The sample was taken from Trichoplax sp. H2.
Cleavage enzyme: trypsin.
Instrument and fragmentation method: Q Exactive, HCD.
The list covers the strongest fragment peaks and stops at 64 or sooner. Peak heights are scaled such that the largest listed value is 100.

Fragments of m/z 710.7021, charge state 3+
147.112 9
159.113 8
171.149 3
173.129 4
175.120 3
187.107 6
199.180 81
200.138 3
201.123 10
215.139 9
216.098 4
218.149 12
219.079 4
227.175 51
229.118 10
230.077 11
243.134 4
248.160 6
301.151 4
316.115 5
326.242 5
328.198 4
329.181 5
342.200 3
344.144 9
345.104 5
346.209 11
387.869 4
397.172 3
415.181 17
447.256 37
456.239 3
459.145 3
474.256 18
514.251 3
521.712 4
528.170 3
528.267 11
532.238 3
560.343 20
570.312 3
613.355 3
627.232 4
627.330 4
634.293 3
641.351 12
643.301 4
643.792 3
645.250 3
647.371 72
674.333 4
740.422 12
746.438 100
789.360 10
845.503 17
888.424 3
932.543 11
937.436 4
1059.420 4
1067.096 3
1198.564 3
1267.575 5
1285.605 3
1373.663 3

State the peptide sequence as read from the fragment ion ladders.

With a charge of 3+, the precursor at m/z 710.7021 amounts to 2129.084 Da as a neutral molecule.

y series (read from the C-terminus; start 19.018, water plus a proton):
y1 147.112: +128.094 = K
y2 218.149: +71.037 = A
y3 346.209: +128.060 = Q
y4 447.256: +101.047 = T
y5 560.343: +113.087 = L/I
y6 647.371: +87.028 = S
y7 746.438: +99.067 = V
y8 845.503: +99.065 = V
y9 932.543: +87.040 = S
Subtracting the last y ion from MH+: 1197.55 = unidentified residues

The b series is read from the N-terminus and starts from a proton (1.007):
b2 227.175: +226.168 = perhaps L/I + L/I
b3 326.242: +99.067 = V
b5 570.312: +244.070 = a gap that could be D + E, or M(+15.99) + P
b6 641.351: +71.039 = A
b7 740.422: +99.071 = V
b ion 1198.564: +458.142 = unidentified residues
b ion 1285.605: +87.041 = S

These singly charged ions give only part of the sequence: [226.168]V[244.070]AV[458.142]SVVSLTQAK. L = Leu or Ile.

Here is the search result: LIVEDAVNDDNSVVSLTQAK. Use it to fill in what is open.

LI accounts for the 226.168 gap (calc. 226.168).
ED accounts for the 244.070 gap (calc. 244.070).
NDDN accounts for the 458.142 gap (calc. 458.140).
Calculated mass 2129.085 Da; observed 2129.084 Da.

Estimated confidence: 99%
Peak identities: y1 at 147.11 | y2 at 218.15 | y3 at 346.21 | y4 at 447.26 | y5 at 560.34 | y6 at 647.37 | y7 at 746.44 | y8 at 845.50 | y9 at 932.54 | b2 at 227.18 | b3 at 326.24 | b5 at 570.31 | b6 at 641.35 | b7 at 740.42 | b11 at 1198.56 | b12 at 1285.61 | y2-H2O at 200.14 | y2-NH3 at 201.12 | y3-H2O at 328.20 | y3-NH3 at 329.18 | y13-NH3 at 1373.66 | b12-H2O at 1267.58 | a2 at 199.18 | a6 at 613.36 | int SV-CO at 159.11 | int SV at 187.11 | int LT at 215.14 | int VE at 229.12 | int ND at 230.08 | int NSV at 301.15 | int EDA at 316.12 | int IVE at 342.20 | int VED at 344.14 | int NDD at 345.10 | int VEDA at 415.18 | int NDDN at 459.15